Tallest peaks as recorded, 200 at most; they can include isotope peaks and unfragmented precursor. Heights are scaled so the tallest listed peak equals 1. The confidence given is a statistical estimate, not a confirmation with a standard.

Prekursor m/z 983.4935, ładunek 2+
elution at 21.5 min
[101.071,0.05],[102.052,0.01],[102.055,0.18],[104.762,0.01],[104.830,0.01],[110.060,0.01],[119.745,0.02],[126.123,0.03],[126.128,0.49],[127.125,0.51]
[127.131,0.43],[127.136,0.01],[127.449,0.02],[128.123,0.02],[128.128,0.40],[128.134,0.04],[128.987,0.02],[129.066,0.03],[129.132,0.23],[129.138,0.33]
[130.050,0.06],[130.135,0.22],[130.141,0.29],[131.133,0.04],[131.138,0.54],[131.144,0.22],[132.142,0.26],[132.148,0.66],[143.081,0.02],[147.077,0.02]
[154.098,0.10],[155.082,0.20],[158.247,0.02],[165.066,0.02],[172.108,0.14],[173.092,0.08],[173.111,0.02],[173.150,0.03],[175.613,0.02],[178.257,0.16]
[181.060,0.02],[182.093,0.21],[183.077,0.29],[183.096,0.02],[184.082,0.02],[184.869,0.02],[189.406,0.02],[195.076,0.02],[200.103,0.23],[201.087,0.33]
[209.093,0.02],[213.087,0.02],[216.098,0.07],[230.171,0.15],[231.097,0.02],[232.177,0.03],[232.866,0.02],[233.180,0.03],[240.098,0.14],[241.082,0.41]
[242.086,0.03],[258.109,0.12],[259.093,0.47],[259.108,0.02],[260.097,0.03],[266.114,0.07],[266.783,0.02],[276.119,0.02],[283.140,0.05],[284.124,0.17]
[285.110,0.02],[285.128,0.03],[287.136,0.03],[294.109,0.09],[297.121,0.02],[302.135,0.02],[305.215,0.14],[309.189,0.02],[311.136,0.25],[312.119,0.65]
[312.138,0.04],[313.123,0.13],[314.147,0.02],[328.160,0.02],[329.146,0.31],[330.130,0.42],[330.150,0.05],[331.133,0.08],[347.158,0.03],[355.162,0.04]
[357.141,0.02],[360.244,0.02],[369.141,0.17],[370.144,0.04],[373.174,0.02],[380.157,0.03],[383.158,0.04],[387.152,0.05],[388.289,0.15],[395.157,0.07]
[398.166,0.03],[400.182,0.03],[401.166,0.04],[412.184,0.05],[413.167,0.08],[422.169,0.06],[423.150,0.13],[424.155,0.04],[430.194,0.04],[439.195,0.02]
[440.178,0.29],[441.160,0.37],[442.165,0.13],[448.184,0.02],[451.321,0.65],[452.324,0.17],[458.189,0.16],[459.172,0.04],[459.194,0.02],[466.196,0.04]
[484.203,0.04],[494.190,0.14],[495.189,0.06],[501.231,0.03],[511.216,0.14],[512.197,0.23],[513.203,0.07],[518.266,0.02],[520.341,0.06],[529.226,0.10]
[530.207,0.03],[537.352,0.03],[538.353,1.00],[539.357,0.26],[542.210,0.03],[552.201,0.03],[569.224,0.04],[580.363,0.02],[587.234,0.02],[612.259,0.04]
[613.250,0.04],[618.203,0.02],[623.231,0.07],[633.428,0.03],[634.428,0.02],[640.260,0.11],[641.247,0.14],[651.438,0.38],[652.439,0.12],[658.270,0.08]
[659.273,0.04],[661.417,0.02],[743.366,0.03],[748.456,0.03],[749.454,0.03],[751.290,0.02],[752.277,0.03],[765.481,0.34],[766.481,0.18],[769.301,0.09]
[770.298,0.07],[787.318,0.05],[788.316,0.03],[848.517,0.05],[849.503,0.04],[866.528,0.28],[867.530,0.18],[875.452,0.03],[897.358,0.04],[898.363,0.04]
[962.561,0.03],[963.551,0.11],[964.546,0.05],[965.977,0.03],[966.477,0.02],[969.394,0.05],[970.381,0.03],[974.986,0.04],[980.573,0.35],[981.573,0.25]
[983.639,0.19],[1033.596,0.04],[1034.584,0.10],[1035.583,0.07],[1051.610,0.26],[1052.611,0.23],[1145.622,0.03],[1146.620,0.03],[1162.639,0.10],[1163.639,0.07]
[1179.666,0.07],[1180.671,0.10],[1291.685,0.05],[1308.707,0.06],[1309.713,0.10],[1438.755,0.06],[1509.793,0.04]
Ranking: {"QAEEAEEQANTNLSK(+304.21)": "99%"}
Formula: C74[13C]7H133N21[15N]2O33
Monoisotopic mass: 1964.9612 Da
Mass error: +5.7 ppm
Intensity explained: 82%
Backbone bonds with an ion: 13 of 14
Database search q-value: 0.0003
Residues the ladder does not order: Q1-A2
Peak identities:
a1: 101.071
imm(E): 102.055
tag reporter: 126.123
tag reporter: 126.128
tag reporter: 127.125
tag reporter: 127.131
tag reporter: 127.136
tag reporter: 128.123
tag reporter: 128.128
tag reporter: 128.134
tag reporter: 129.132
tag reporter: 129.138
tag reporter: 130.135
tag reporter: 130.141
tag reporter: 131.133
tag reporter: 131.138
tag reporter: 131.144
tag reporter: 132.142
tag reporter: 132.148
a2: 172.108
int. AE-CO: 173.092
a2 M+1: 173.111
b2-H2O: 182.093
b2-NH3: 183.077
b2-H2O M+1: 183.096
b2-NH3 M+1: 184.082
b2: 200.103
int. AE: 201.087
int. NT: 216.098
int. EE-CO: 231.097
int. EQ-H2O: 240.098
int. EE-H2O: 241.082
int. EE-H2O M+1: 242.086
int. EQ: 258.109
int. EE: 259.093
int. EE M+1: 260.097
int. ANT: 287.136
intact tag: 305.215
b3-H2O: 311.136
b3-NH3: 312.119
b3-H2O M+1: 312.138
b3-NH3 M+1: 313.123
int. QAN: 314.147
b3: 329.146
int. AEE: 330.130
b3 M+1: 330.150
int. AEE M+1: 331.133
int. EEQ-H2O: 369.141
int. EEQ-H2O M+1: 370.144
int. EEQ: 387.152
int. AEEA: 401.166
a4: 430.194
b4-H2O: 440.178
b4-NH3: 441.160
b4-NH3 M+1: 442.165
y1: 451.321
y1 M+1: 452.324
b4: 458.189
int. EEAE: 459.172
b4 M+1: 459.194
a5: 501.231
b5-H2O: 511.216
b5-NH3: 512.197
b5-NH3 M+1: 513.203
y2-H2O: 520.341
b5: 529.226
y2: 538.353
y2 M+1: 539.357
y3-H2O: 633.428
b6-H2O: 640.260
b6-NH3: 641.247
y3: 651.438
y3 M+1: 652.439
b6: 658.270
b6 M+1: 659.273
y4-NH3: 748.456
y4-NH3 M+1: 749.454
y4: 765.481
y4 M+1: 766.481
b7-H2O: 769.301
b7-H2O M+1: 770.298
b7: 787.318
b7 M+1: 788.316
y5-H2O: 848.517
y5-NH3: 849.503
y5: 866.528
y5 M+1: 867.530
b8-H2O: 897.358
b8-H2O M+1: 898.363
y6-H2O: 962.561
y6-NH3: 963.551
y6-NH3 M+1: 964.546
y6: 980.573
y6 M+1: 981.573
y7-H2O: 1033.596
y7-NH3: 1034.584
y7-NH3 M+1: 1035.583
y7: 1051.610
y7 M+1: 1052.611
y8-NH3: 1162.639
y8-NH3 M+1: 1163.639
y8: 1179.666
y8 M+1: 1180.671
y9-NH3: 1291.685
y9: 1308.707
y9 M+1: 1309.713

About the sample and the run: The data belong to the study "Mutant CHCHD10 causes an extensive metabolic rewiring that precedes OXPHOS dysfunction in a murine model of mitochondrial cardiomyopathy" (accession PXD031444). The sample derives from Mus musculus. Recorded for this sample: material: heart. Proteins were subjected to digestion with trypsin. MS/MS on Orbitrap Fusion Lumos, fragmentation by HCD.